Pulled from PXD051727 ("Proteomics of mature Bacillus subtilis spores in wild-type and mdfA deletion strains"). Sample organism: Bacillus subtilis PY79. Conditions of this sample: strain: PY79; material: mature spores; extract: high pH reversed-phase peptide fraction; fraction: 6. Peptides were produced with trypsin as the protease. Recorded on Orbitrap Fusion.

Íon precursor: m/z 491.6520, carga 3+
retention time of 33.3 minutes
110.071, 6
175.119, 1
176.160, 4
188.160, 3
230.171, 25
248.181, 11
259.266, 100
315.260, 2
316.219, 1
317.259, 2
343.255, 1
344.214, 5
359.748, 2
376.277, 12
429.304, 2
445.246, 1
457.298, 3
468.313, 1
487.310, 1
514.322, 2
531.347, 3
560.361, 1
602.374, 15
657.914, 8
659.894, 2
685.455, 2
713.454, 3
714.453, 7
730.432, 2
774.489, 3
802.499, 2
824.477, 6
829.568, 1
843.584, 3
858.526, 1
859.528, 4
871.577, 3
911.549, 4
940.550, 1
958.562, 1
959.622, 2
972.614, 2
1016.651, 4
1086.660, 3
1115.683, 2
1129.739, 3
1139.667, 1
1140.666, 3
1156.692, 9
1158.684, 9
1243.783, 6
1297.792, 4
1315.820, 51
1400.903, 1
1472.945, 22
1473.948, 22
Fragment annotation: 376.277 y1, 602.374 y3, 959.622 y4, 1016.651 y5, 1129.739 y6, 344.214 b1, 457.298 b2, 514.322 b3, 871.577 b4, 487.310 y2-18, 316.219 a1, 429.304 a2, 843.584 a4, 1472.945 p, 230.171 intact tag, 1473.948 p M+1
Putative peptide: [TMT6plex]-NIGK[TMT6plex]PEK[TMT6plex]
Reliability: 90%
Calculated monoisotopic mass: 1471.9331 Da | Matched intensity: 31% | Bonds covered: 5 of 6 | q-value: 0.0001 | Precursor neutral mass: 1471.934 Da | Residues whose order the peaks leave open: P5-E6